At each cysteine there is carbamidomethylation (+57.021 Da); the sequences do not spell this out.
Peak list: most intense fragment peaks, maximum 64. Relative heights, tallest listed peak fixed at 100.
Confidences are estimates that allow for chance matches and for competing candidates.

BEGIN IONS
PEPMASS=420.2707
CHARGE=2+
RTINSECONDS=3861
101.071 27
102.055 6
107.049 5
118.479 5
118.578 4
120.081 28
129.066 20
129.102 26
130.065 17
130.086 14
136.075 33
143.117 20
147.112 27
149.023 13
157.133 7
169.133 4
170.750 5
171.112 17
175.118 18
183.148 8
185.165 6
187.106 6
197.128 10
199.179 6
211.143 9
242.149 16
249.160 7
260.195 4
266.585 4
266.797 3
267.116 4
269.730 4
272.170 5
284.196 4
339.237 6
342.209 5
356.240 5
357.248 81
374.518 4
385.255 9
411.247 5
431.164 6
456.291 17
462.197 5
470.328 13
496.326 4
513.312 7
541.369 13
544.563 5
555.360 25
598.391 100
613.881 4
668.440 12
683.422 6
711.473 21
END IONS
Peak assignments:
147.112: y1
260.195: y2
357.248: y3
470.328: y4
541.369: y5
598.391: y6
711.473: y7
356.240: y7(2+)
129.066: b2
242.149: b3
129.102: y1-18
130.086: y1-17
339.237: y3-18
101.071: a2
143.117: int LG-28
171.112: int LG
183.148: int LP-28
211.143: int LP
Leading candidate: GALGALPLK, very strong
Modified residues: none
Calculated mass: 838.5276 Da
Intensity explained: 57%
Cleavages seen: 7 of 8
Order not shown by the fragments: G1-A2

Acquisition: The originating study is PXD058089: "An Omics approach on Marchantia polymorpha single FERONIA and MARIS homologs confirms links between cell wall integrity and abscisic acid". The sample was prepared from Marchantia polymorpha. Recorded for this sample: run type: fraction series; material: thallus with rhizoids; pooled conditions: Tak-1, Tak-2, Mpfer-1, Mpmri-1; extract: strong cation exchange fractionation; fraction: SCX fraction 7. The protease here was trypsin. Instrument: Q Exactive Plus (fragmentation by HCD).